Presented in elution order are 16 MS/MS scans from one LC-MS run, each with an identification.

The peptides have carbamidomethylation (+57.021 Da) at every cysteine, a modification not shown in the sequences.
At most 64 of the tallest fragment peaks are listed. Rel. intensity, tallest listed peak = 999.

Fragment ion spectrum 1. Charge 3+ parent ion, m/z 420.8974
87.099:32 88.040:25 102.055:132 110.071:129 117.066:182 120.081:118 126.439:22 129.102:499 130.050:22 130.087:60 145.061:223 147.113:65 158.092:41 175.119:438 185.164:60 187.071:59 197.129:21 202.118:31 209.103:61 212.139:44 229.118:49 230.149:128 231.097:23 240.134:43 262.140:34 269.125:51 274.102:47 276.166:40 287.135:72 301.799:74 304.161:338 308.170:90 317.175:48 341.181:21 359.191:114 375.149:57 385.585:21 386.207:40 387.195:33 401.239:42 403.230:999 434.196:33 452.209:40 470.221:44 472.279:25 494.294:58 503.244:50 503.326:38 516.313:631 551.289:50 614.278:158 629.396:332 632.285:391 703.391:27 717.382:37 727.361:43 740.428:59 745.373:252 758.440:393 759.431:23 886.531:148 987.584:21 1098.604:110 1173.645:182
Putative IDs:
1) SGETKEILVER (99%)
Molecular formula: C53H93N15O20
Explained intensity: 76%
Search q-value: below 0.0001
Residues the ladder does not order: none
Identified fragments: 403.230 -> y3+, 516.313 -> y4+, 175.119 -> y1+, 758.440 -> y6+, 632.285 -> b6+, 304.161 -> y2+, 629.396 -> y5+, 745.373 -> b7+, 145.061 -> b2+, 117.066 -> a2+, 1173.645 -> y10+, 614.278 -> b6-H2O+, 886.531 -> y7+, 102.055 -> imm(E), 230.149 -> int. TK, 359.191 -> int. ETK, 1098.604 -> y9-H2O+, 287.135 -> y2-NH3+, 740.428 -> y6-H2O+, 187.071 -> int. GE, 494.294 -> y8++, 375.149 -> b4+, 503.244 -> b5+, 229.118 -> int. VE, 274.102 -> b3+, 212.139 -> int. TK-H2O, 727.361 -> b7-H2O+, 158.092 -> y1-NH3+, 386.207 -> y3-NH3+, 717.382 -> a7+, 202.118 -> y3++, 472.279 -> int. TKEI, 231.097 -> int. ET, 341.181 -> int. ETK-H2O, 987.584 -> y8+

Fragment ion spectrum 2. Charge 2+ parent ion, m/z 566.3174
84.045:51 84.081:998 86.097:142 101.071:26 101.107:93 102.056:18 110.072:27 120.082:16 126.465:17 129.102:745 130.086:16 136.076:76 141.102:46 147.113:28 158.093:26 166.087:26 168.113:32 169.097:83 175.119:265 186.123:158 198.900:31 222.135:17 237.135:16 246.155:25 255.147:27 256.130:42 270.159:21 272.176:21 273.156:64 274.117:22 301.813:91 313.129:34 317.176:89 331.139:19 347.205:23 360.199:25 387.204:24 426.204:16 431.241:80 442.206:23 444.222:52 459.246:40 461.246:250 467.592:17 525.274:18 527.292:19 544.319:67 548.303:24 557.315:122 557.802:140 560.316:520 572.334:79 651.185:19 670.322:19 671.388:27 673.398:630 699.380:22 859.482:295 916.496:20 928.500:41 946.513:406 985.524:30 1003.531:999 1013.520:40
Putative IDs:
1) KGSWLVNTAR (99%)
Molecular formula: C50H82N16O14
Explained intensity: 75%
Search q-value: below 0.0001
Residues the ladder does not order: none
Identified fragments: 1003.531 -> y9+, 84.081 -> imm(K-NH3), 673.398 -> y6+, 560.316 -> y5+, 946.513 -> y8+, 859.482 -> y7+, 175.119 -> y1+, 461.246 -> y4+, 186.123 -> b2+, 86.097 -> imm(L/I), 557.802 -> precursor-NH3++, 557.315 -> precursor-H2O++, 101.107 -> a1+, 169.097 -> b2-NH3+, 273.156 -> b3+, 444.222 -> y4-NH3+, 256.130 -> b3-NH3+, 928.500 -> y8-H2O+, 313.129 -> int. GSW-H2O, 168.113 -> b2-H2O+, 985.524 -> y9-H2O+, 255.147 -> b3-H2O+, 671.388 -> b6+, 158.093 -> y1-NH3+, 246.155 -> y2+, 387.204 -> int. SWL, 442.206 -> b4-NH3+, 347.205 -> y3+, 274.117 -> int. SW, 331.139 -> int. GSW

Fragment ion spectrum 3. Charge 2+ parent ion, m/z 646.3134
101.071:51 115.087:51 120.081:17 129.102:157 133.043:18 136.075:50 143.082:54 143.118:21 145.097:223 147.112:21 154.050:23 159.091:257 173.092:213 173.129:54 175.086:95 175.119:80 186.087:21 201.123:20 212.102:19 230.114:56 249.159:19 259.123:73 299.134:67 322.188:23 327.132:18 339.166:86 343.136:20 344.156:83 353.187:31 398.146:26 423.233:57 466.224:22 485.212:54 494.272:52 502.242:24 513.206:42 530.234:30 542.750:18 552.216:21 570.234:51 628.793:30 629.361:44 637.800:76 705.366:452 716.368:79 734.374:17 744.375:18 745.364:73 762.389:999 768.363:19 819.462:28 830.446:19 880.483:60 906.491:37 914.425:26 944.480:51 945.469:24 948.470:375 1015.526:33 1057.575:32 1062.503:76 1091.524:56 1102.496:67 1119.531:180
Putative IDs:
1) TAGNWGPNATFR (99%)
Molecular formula: C57H82N18O17
Explained intensity: 70%
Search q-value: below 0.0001
Residues the ladder does not order: T1-A2, P7-N8
Identified fragments: 762.389 -> y7+, 705.366 -> y6+, 948.470 -> y8+, 159.091 -> imm(W), 145.097 -> a2+, 173.092 -> b2+, 1119.531 -> y10+, 344.156 -> b4+, 175.119 -> y1+, 637.800 -> precursor-NH3++, 1062.503 -> y9+, 745.364 -> y7-NH3+, 1102.496 -> y10-NH3+, 423.233 -> y3+, 230.114 -> b3+, 494.272 -> y4+, 570.234 -> b6-NH3+, 513.206 -> b5-NH3+, 353.187 -> y6++, 530.234 -> b5+, 502.242 -> a5+, 322.188 -> y2+, 466.224 -> y8-NH3++, 186.087 -> int. NA, 212.102 -> b3-H2O+, 327.132 -> b4-NH3+, 744.375 -> y7-H2O+, 120.081 -> imm(F)

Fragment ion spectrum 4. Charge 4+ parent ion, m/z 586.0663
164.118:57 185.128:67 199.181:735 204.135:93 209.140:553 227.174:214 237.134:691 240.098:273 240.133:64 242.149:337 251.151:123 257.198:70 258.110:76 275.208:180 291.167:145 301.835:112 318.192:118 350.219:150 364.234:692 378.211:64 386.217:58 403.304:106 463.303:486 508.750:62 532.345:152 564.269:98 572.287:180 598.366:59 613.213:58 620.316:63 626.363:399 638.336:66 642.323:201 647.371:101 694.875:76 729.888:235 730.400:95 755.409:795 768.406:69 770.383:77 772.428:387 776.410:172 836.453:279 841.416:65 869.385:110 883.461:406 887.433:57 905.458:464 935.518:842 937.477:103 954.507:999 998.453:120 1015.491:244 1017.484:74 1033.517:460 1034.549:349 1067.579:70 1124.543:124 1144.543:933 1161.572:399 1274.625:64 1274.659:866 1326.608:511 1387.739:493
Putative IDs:
1) ILHVYEQALLQQEEDEKKK (99%)
Molecular formula: C104H169N27O34
Explained intensity: 66%
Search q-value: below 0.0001
Residues the ladder does not order: none
Identified fragments: 954.507 -> b8+, 1144.543 -> y9-NH3+, 1274.659 -> y10+, 755.409 -> b6+, 199.181 -> a2+, 364.234 -> b3+, 1387.739 -> y11+, 463.303 -> b4+, 905.458 -> y7+, 1033.517 -> y8+, 883.461 -> b7+, 1161.572 -> y9+, 626.363 -> b5+, 242.149 -> int. LQ, 240.098 -> int. EQ-H2O, 1015.491 -> y8-H2O+, 729.888 -> y12++, 227.174 -> b2+, 275.208 -> y2+, 572.287 -> y9-H2O++, 776.410 -> y6+, 532.345 -> y4+, 350.219 -> int. LHV, 251.151 -> int. LH, 403.304 -> y3+, 937.477 -> b8-NH3+, 647.371 -> y5+, 258.110 -> int. EQ, 257.198 -> y2-H2O+, 1067.579 -> b9+, 185.128 -> int. AL, 378.211 -> b6++, 508.750 -> y8-NH3++
Probable second peptide in the scan: HVVFGEVLSGK/2 at m/z 586.33, with 204.135 -> y2+, 237.134 -> b2+, 291.167 -> y3+, 768.406 -> b7+, 836.453 -> y8+, 935.518 -> y9+

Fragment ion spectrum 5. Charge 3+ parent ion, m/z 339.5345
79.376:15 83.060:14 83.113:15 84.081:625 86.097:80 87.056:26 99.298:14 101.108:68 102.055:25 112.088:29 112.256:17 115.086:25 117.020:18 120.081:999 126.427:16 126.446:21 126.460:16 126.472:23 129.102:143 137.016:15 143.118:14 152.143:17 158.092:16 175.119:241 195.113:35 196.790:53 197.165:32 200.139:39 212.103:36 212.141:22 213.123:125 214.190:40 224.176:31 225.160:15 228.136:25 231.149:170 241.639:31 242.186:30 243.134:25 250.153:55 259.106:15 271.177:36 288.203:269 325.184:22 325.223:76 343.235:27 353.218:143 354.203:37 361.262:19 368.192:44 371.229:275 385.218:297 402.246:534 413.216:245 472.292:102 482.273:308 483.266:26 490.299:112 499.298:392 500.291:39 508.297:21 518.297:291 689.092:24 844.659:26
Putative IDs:
1) KIEFPNLR (99%)
Molecular formula: C47H77N13O12
Explained intensity: 79%
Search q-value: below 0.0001
Residues the ladder does not order: K1-I2
Identified fragments: 120.081 -> imm(F), 84.081 -> imm(K-NH3), 402.246 -> y3+, 499.298 -> y4+, 482.273 -> y4-NH3+, 385.218 -> y3-NH3+, 518.297 -> b4+, 371.229 -> b3+, 288.203 -> y2+, 175.119 -> y1+, 353.218 -> b3-H2O+, 490.299 -> a4+, 86.097 -> imm(L/I), 101.108 -> a1+, 250.153 -> y4++, 214.190 -> a2+, 500.291 -> b4-H2O+, 200.139 -> int. NL-CO, 354.203 -> b3-NH3+, 212.103 -> int. PN, 271.177 -> y2-NH3+, 241.639 -> y4-NH3++, 224.176 -> b2-H2O+, 242.186 -> b2+, 112.088 -> imm(R-NH3), 343.235 -> a3+, 87.056 -> imm(N), 102.055 -> imm(E), 228.136 -> int. NL, 243.134 -> int. IE, 325.184 -> int. PNL, 158.092 -> y1-NH3+, 225.160 -> b2-NH3+

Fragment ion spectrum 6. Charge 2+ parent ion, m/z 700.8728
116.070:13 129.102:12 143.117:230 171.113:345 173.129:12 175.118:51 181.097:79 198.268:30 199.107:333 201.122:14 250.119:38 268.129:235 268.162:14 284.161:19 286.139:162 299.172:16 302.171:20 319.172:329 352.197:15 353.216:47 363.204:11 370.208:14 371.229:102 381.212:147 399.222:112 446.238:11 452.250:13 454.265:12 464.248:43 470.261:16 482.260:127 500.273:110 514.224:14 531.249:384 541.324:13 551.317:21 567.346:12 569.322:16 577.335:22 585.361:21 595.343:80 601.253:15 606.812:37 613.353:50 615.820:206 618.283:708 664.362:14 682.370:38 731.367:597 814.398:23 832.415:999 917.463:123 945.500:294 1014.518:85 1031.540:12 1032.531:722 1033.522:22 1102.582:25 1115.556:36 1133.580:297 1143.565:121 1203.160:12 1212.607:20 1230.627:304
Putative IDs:
1) AVPTSLTLSPDGSR (99%)
Molecular formula: C59H101N17O22
Explained intensity: 86%
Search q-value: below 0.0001
Residues the ladder does not order: A1-V2, P10-D11, G12-S13
Identified fragments: 832.415 -> y8+, 1032.531 -> y10+, 618.283 -> y6+, 731.367 -> y7+, 531.249 -> y5+, 171.113 -> b2+, 199.107 -> int. PT, 319.172 -> y3+, 1230.627 -> y12+, 1133.580 -> y11+, 945.500 -> y9+, 268.129 -> int. PTS-H2O, 143.117 -> a2+, 615.820 -> y12++, 286.139 -> int. PTS, 399.222 -> int. PTSL, 500.273 -> int. PTSLT, 1014.518 -> y10-H2O+, 181.097 -> int. PT-H2O, 175.118 -> y1+, 613.353 -> int. PTSLTL, 464.248 -> y9-H2O++, 606.812 -> y12-H2O++, 1115.556 -> y11-H2O+, 814.398 -> y8-H2O+, 551.317 -> b6-H2O+, 302.171 -> int. TSL, 284.161 -> int. TSL-H2O, 569.322 -> b6+, 601.253 -> y6-NH3+, 268.162 -> b3+, 514.224 -> y5-NH3+, 201.122 -> int. SL, 173.129 -> int. SL-CO
Probable second peptide in the scan: QAVAIPSISSEAAR/2 at m/z 700.38, with 299.172 -> b3+, 370.208 -> b4+, 446.238 -> y4+, 917.463 -> y9+

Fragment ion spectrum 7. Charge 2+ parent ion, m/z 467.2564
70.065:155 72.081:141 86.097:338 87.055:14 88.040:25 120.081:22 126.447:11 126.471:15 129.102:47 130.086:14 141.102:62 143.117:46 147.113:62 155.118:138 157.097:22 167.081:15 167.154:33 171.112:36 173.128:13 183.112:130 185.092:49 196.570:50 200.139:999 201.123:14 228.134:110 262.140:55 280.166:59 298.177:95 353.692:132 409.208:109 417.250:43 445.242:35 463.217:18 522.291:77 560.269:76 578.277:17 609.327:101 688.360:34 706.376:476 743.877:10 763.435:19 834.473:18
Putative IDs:
1) NIPSLFDK (99%)
Molecular formula: C43H68N10O13
Explained intensity: 84%
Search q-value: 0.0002
Residues the ladder does not order: N1-I2
Identified fragments: 200.139 -> a2+, 706.376 -> y6+, 86.097 -> imm(L/I), 70.065 -> imm(P), 353.692 -> y6++, 183.112 -> int. SL-H2O, 228.134 -> b2+, 409.208 -> y3+, 609.327 -> y5+, 298.177 -> int. IPS, 522.291 -> y4+, 560.269 -> int. PSLFD, 147.113 -> y1+, 280.166 -> int. IPS-H2O, 262.140 -> y2+, 185.092 -> int. PS, 129.102 -> y1-H2O+, 445.242 -> int. PSLF, 688.360 -> y6-H2O+, 88.040 -> imm(D), 157.097 -> int. PS-CO, 120.081 -> imm(F), 463.217 -> int. SLFD, 167.081 -> int. PS-H2O, 130.086 -> y1-NH3+, 201.123 -> int. SL, 87.055 -> a1+, 173.128 -> int. SL-CO

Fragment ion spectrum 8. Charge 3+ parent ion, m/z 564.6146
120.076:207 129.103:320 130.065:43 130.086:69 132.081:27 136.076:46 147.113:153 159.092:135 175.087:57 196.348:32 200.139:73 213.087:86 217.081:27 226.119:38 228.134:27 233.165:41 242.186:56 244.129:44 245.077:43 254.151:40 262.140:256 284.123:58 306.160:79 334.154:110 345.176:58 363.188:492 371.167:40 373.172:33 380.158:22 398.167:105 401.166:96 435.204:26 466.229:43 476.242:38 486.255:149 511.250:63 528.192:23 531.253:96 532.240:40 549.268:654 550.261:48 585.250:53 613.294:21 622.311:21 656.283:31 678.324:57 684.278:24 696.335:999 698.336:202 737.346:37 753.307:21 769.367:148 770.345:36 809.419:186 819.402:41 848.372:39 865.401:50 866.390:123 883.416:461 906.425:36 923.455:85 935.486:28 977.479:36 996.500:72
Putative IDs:
1) LKDEPDANIFWTDK (99%)
Molecular formula: C77H114N18O25
Explained intensity: 82%
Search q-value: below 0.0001
Residues the ladder does not order: L1-K2, D3-E4, P5-D6
Identified fragments: 696.335 -> y5+, 549.268 -> y4+, 363.188 -> y3+, 883.416 -> b8+, 129.103 -> y1-H2O+, 262.140 -> y2+, 698.336 -> b6+, 809.419 -> y6+, 147.113 -> y1+, 486.255 -> b4+, 769.367 -> b7+, 159.092 -> imm(W), 866.390 -> b8-NH3+, 334.154 -> int. FW, 398.167 -> int. PDAN, 531.253 -> y4-H2O+, 213.087 -> int. PD, 923.455 -> y7+, 306.160 -> int. FW-CO, 200.139 -> int. NI-CO, 996.500 -> b9+, 130.086 -> y1-NH3+, 511.250 -> int. PDANI, 345.176 -> y3-H2O+, 284.123 -> int. PDA, 678.324 -> y5-H2O+, 242.186 -> b2+, 865.401 -> b8-H2O+, 244.129 -> y2-H2O+, 245.077 -> int. DE, 532.240 -> y4-NH3+, 977.479 -> y8-NH3+, 373.172 -> int. KDE, 228.134 -> int. NI, 217.081 -> int. TD, 435.204 -> int. FWT

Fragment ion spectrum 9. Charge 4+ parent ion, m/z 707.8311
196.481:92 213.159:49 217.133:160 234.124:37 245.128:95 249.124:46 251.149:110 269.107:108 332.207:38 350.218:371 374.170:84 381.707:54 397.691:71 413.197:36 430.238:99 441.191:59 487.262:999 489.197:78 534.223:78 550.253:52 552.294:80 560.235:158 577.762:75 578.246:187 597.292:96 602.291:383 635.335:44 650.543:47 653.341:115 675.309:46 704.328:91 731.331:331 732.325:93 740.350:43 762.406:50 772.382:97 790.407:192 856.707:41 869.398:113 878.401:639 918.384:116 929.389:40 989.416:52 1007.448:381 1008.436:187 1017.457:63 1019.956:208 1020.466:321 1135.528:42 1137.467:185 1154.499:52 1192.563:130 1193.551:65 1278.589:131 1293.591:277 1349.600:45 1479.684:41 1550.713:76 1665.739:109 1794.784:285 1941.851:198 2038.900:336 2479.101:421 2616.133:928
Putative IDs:
1) VLHMATHPFEDAWTGKEFEDGPTGR (99%)
Molecular formula: C126H182N34O39S
Explained intensity: 81%
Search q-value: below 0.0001
Residues the ladder does not order: V1-L2, M4-A5, P22-R25
Identified fragments: 487.262 -> y5+, 2616.133 -> y23+, 878.401 -> y8+, 2479.101 -> y22+, 602.291 -> y6+, 1007.448 -> y9+, 350.218 -> b3+, 2038.900 -> y18+, 731.331 -> y7+, 1020.466 -> y18++ isotope, 1794.784 -> y16+, 1293.591 -> y12+, 1019.956 -> y18++, 1941.851 -> y17+, 790.407 -> b7+, 217.133 -> int. PF-CO, 560.235 -> int. PFEDA, 1278.589 -> b11+, 1192.563 -> y11+, 653.341 -> b6+, 251.149 -> int. LH, 1665.739 -> y15+, 269.107 -> int. HM, 430.238 -> y4+, 772.382 -> b7-H2O+, 245.128 -> int. PF, 374.170 -> int. PFE, 552.294 -> b5+, 489.197 -> int. PFED, 1550.713 -> y14+, 441.191 -> int. HMAT, 989.416 -> y9-H2O+, 762.406 -> a7+, 213.159 -> b2+, 675.309 -> b12++, 635.335 -> b6-H2O+, 740.350 -> y13++, 1135.528 -> y10+, 1479.684 -> y13+, 332.207 -> b3-H2O+

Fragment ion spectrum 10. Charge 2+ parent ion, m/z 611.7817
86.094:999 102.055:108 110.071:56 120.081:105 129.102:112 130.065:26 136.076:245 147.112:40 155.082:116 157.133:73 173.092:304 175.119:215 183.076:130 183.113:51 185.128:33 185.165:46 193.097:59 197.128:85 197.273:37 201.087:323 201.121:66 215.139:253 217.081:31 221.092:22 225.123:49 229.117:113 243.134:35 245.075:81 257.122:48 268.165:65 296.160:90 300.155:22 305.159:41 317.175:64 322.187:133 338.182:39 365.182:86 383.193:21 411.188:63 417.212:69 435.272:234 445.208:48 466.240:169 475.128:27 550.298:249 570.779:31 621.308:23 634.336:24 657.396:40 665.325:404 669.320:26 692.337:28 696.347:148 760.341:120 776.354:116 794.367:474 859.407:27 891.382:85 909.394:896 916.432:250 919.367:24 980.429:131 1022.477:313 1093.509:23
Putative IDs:
1) EALDEDDLFR (99%)
Molecular formula: C52H79N13O21
Explained intensity: 68%
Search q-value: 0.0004
Residues the ladder does not order: none
Identified fragments: 86.094 -> imm(L/I), 909.394 -> y7+, 794.367 -> y6+, 665.325 -> y5+, 201.087 -> b2+, 1022.477 -> y8+, 173.092 -> a2+, 550.298 -> y4+, 435.272 -> y3+, 175.119 -> y1+, 322.187 -> y2+, 183.076 -> b2-H2O+, 776.354 -> y6-H2O+, 229.117 -> int. LD, 102.055 -> a1+, 120.081 -> imm(F), 296.160 -> b3-H2O+, 891.382 -> y7-H2O+, 245.075 -> int. DE, 157.133 -> int. AL-CO, 201.121 -> int. LD-CO, 411.188 -> b4-H2O+, 305.159 -> y2-NH3+, 185.128 -> int. AL, 217.081 -> int. DE-CO, 475.128 -> int. DEDD, 1093.509 -> y9+, 300.155 -> int. ALD

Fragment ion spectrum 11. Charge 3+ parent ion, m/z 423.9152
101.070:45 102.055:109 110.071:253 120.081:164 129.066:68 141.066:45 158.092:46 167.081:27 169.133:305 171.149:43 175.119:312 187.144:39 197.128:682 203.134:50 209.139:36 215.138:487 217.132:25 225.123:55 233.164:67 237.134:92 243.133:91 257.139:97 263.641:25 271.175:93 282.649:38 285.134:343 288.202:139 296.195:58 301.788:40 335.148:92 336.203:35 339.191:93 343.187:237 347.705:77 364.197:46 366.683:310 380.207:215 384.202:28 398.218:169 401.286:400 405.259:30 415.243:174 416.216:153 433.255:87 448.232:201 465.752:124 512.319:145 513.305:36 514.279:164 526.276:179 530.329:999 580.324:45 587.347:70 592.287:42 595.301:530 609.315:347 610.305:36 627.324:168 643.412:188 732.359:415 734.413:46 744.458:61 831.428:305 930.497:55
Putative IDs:
1) HFLQTLEIIR (99%)
Molecular formula: C59H96N16O15
Explained intensity: 56%
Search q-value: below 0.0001
Residues the ladder does not order: H1-F2
Identified fragments: 530.329 -> y4+, 197.128 -> int. TL-H2O, 215.138 -> int. TL, 401.286 -> y3+, 609.315 -> b5-H2O+, 285.134 -> b2+, 175.119 -> y1+, 110.071 -> imm(H), 380.207 -> b3-H2O+, 643.412 -> y5+, 526.276 -> b4+, 398.218 -> b3+, 627.324 -> b5+, 120.081 -> imm(F), 512.319 -> y4-H2O+, 288.202 -> y2+, 102.055 -> imm(E), 257.139 -> a2+, 271.175 -> y2-NH3+, 744.458 -> y6+, 158.092 -> y1-NH3+, 101.070 -> imm(Q), 187.144 -> int. TL-CO, 513.305 -> y4-NH3+, 263.641 -> b4++
Probable second peptide in the scan: ELPVVHFLCR/3 at m/z 423.90, with 243.133 -> b2+, 335.148 -> y2+, 448.232 -> y3+, 595.301 -> y4+, 732.359 -> y5+, 831.428 -> y6+, 930.497 -> y7+

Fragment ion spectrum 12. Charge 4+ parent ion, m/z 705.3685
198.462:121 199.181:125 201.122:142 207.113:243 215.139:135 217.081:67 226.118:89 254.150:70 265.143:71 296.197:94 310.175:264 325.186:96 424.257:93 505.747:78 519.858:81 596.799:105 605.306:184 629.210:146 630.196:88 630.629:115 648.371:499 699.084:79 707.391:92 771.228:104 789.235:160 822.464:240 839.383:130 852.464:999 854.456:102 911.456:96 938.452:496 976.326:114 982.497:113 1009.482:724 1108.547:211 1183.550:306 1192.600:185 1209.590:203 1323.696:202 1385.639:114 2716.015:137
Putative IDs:
1) AYMRPYGVAVTLISLDSEFGPQLYK (90%)
Molecular formula: C131H200N30O37S
Explained intensity: 65%
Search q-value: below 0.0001
Residues the ladder does not order: A1-G7, L12-L15, D16-E18, F19-G20, P21-L23, Y24-K25
Identified fragments: 852.464 -> y7+, 1009.482 -> b9+, 648.371 -> y5+, 938.452 -> b8+, 1183.550 -> y10+, 310.175 -> y2+, 207.113 -> a2+, 1108.547 -> b10+, 1209.590 -> b11+, 1192.600 -> b11-NH3+, 605.306 -> b11++, 201.122 -> int. VT, 215.139 -> int. TL, 839.383 -> b7+, 596.799 -> b11-NH3++, 226.118 -> int. PQ, 217.081 -> int. SE

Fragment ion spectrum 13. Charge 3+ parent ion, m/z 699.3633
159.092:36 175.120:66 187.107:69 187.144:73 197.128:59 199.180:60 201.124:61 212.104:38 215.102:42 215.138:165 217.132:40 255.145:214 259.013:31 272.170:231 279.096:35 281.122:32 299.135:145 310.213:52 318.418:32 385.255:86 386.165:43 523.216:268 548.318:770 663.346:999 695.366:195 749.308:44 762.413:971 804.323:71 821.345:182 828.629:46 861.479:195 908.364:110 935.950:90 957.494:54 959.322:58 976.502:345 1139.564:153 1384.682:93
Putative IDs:
1) ITISPNSPFYDVVDYLPR (99%)
Molecular formula: C98H146N22O29
Explained intensity: 86%
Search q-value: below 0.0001
Residues the ladder does not order: I1-T2, I3-F9
Identified fragments: 663.346 -> y5+, 762.413 -> y6+, 548.318 -> y4+, 976.502 -> y8+, 523.216 -> int. PFYD, 272.170 -> y2+, 255.145 -> y2-NH3+, 861.479 -> y7+, 695.366 -> b7-H2O+, 215.138 -> b2+, 1139.564 -> y9+, 299.135 -> int. SPN, 385.255 -> y3+, 187.144 -> a2+, 187.107 -> int. DV-CO, 175.120 -> y1+, 201.124 -> int. IS, 197.128 -> b2-H2O+, 957.494 -> b9+, 310.213 -> b3-H2O+, 386.165 -> int. SPNS, 215.102 -> int. DV, 212.104 -> int. PN, 279.096 -> int. YD, 281.122 -> int. SPN-H2O

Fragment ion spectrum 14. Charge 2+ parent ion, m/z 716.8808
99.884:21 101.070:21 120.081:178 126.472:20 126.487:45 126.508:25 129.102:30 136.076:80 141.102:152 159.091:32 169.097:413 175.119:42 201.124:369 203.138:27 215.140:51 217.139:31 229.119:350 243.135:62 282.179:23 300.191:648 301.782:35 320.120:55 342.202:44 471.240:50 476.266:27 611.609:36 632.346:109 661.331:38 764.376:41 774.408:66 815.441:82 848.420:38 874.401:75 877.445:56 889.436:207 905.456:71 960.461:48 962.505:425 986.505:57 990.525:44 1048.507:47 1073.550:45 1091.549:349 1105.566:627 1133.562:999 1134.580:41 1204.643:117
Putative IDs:
1) DLLEFRDPFPAL (99%)
Molecular formula: C68H101N15O19
Explained intensity: 83%
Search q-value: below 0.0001
Residues the ladder does not order: D1-L2, A11-L12
Identified fragments: 1133.562 -> b9+, 300.191 -> y3+, 1105.566 -> a9+, 962.505 -> y8+, 169.097 -> int. PA, 201.124 -> a2+, 229.119 -> b2+, 1091.549 -> y9+, 889.436 -> b7+, 120.081 -> imm(F), 141.102 -> int. PA-CO, 1204.643 -> y10+, 815.441 -> y7+, 774.408 -> b6+, 243.135 -> int. LE, 986.505 -> b8+, 215.140 -> int. LE-CO, 471.240 -> b4+, 1073.550 -> y9-H2O+, 342.202 -> b3+, 203.138 -> y2+, 282.179 -> y3-H2O+

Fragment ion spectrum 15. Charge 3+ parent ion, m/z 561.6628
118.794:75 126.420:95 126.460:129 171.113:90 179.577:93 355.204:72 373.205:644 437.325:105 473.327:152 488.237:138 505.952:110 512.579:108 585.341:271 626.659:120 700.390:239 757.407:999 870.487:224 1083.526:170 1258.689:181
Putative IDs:
1) QTIFLPLIGLVDPEK (90%)
Molecular formula: C80H131N17O22
Explained intensity: 67%
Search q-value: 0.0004
Residues the ladder does not order: Q1-P6, G9-V11, P13-K15
Identified fragments: 757.407 -> y7+, 373.205 -> y3+, 585.341 -> b5-H2O+, 700.390 -> b6+, 870.487 -> y8+, 488.237 -> y4+, 171.113 -> int. IG, 355.204 -> y3-H2O+

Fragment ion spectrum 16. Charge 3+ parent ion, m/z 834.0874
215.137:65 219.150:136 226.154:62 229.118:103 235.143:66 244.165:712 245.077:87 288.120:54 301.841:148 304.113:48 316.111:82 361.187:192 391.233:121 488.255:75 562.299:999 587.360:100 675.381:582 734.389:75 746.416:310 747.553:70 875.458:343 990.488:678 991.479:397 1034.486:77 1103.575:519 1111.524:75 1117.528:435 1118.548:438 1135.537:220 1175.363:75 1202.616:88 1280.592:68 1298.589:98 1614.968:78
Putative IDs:
1) FVNLLM[Oxidation]NDATYVLDEALGNFPK (99%)
Molecular formula: C114H174N26O35S
Explained intensity: 86%
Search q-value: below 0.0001
Residues the ladder does not order: F1-N3, N7-A9, G18-N19, P21-K22
Identified fragments: 562.299 -> y5+, 244.165 -> y2+, 990.488 -> y9+, 675.381 -> y6+, 1103.575 -> y10+, 1118.548 -> y20-H2O++, 1117.528 -> b10-H2O+, 875.458 -> y8+, 746.416 -> y7+, 1135.537 -> b10+, 361.187 -> b3+, 219.150 -> a2+, 391.233 -> y3+, 229.118 -> int. LD, 587.360 -> b5+, 1298.589 -> b11+, 245.077 -> int. DE, 316.111 -> int. DEA, 1034.486 -> b9+, 488.255 -> y4-NH3+, 734.389 -> b6+, 1280.592 -> b11-H2O+, 226.154 -> y2-H2O+, 288.120 -> int. DAT

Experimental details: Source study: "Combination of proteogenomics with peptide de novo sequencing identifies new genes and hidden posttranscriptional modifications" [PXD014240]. organism=Sordaria macrospora. Sample details: strain: R19027 (wild type); genotype: wild type; genome: PRJNA391581; material: mycelium; time: 7 days; medium: BMM liquid medium; method: trypsin digestion, pH 8. The protease used was trypsin.